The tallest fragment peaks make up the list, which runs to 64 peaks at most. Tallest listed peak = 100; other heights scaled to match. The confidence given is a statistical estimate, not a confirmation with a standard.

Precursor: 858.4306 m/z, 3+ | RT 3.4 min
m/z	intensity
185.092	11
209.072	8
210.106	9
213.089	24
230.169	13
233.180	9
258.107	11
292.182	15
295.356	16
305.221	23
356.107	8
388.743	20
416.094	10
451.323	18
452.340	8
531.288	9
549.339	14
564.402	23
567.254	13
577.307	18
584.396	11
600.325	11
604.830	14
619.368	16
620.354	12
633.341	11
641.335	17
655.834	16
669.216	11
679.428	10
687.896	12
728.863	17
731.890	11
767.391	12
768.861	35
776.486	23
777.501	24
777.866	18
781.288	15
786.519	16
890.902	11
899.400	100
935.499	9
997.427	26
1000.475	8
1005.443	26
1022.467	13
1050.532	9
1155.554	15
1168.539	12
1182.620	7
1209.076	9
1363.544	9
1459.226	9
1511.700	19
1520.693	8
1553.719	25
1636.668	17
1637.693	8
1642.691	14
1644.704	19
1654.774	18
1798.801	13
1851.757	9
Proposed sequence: [+304.2071]-MRPYQSNQEDEDPDIK[+304.2071] (very likely, 90%)
Modified residues: a TMTpro tag on the N-terminus and a TMTpro tag on K16 | Share of listed intensity explained: 29% | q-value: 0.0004 | Protein: Ras-specific guanine nucleotide-releasing factor 2 (RASGRF2, O14827) | Precursor neutral mass: 2572.270 Da
Explained peaks:
* 388.743 = y(4)^2
* 451.323 = y(1)
* 564.402 = y(2)
* 679.428 = y(3)
* 768.861 = b(10)-NH3^2
* 776.486 = y(4)
* 899.400 = b(12)^2
* 1005.443 = b(14)^2
* 1050.532 = b(6)-NH3
* 1553.719 = b(10)

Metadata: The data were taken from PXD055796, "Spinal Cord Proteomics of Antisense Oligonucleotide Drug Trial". The analysed material came from Homo sapiens. The peptides come from proteins digested with trypsin. Instrument: Orbitrap Astral (fragmentation by HCD).